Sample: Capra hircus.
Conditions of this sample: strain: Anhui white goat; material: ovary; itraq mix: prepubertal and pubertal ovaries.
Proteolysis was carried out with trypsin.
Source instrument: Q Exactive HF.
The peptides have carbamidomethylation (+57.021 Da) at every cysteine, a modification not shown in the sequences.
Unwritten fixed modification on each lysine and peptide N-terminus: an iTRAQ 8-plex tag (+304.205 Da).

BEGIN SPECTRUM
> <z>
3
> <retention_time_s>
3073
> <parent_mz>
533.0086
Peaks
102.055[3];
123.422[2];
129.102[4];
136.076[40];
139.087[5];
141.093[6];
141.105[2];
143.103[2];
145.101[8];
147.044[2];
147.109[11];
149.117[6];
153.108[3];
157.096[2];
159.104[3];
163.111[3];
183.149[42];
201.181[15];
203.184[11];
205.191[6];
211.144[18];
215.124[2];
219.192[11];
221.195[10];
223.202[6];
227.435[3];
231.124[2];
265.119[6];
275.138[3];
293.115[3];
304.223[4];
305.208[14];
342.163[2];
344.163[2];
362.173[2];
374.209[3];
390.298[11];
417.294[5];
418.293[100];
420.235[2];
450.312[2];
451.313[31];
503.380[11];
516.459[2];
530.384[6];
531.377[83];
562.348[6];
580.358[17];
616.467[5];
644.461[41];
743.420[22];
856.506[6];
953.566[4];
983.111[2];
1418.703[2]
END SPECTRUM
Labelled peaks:
102.055 Imm-E
136.076 Imm-Y
183.149 int IP-CO
211.144 int IP
305.208 cleaved tag
390.298 a1
418.293 b1
420.235 y4-NH3^2+
451.313 y1
503.380 a2
531.377 b2
562.348 y2-H2O
580.358 y2
616.467 a3
644.461 b3
743.420 y3
856.506 y4
953.566 y5
Proposed sequence: LIIPIYEK
Chance of being right: 0.99
Lower-ranked matches: none found
PTMs: only the fixed ones; Theoretical neutral mass: 1596.0112 Da; Precursor neutral mass: 1596.004 Da